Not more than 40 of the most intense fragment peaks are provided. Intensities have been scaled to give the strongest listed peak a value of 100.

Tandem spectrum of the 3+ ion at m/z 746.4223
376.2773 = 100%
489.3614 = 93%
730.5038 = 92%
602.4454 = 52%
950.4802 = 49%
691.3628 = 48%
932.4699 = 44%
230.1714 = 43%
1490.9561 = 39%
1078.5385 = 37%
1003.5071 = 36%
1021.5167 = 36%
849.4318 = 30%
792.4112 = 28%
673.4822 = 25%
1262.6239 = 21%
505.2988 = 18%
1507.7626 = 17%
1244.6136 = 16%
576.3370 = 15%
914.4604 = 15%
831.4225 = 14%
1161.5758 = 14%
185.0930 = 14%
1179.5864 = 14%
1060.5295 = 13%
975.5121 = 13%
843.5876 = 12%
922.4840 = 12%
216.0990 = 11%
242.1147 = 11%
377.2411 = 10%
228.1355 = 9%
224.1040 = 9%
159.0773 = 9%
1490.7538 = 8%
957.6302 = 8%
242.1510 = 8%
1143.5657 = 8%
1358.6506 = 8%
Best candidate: [+229.1629]-FQADTGTAGTTNLGALLK[+229.1629]
How sure: 0.99
Next best: none in contention
Modifications: a TMT 6/10/11-plex tag on the N-terminus and a TMT 6/10/11-plex tag on K18
Molecular formula: C93[13C]8H167N23[15N]2O31
Precursor mass error: -0.8 ppm
Explained intensity: 87%
Cleavages seen: 17 of 17
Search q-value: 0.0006
From protein: 30S ribosomal protein S1 (rpsA, Q0KDH6)
Protein positions: 539-556
Organism: Cupriavidus necator
Stretches of unproven order: none
Fragment ions:
376.28  y1+
489.36  y2+
602.45  y3+
673.48  y4+
730.50  y5+
843.59  y6+
957.63  y7+
377.24  b1+
505.30  b2+
576.34  b3+
691.36  b4+
792.41  b5+
849.43  b6+
950.48  b7+
1021.52  b8+
1078.54  b9+
1179.59  b10+
1507.76  b13+
831.42  b6-H2O+
932.47  b7-H2O+
1003.51  b8-H2O+
1060.53  b9-H2O+
1161.58  b10-H2O+
1262.62  b11-H2O+
922.48  a7+
159.08  internal TG
216.10  internal TN
228.14  internal NL
242.15  internal LGA
230.17  tag ion

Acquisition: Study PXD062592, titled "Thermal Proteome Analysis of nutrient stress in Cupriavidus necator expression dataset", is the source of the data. The material is from Cupriavidus necator H16. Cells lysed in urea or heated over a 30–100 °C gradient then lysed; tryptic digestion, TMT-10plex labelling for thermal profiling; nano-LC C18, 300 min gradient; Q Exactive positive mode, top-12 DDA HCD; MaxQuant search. Peptides were produced with trypsin as the protease. What were the spectra measured on? Q Exactive. Fragment peaks have been charge-reduced to 1+ wherever their charge could be determined.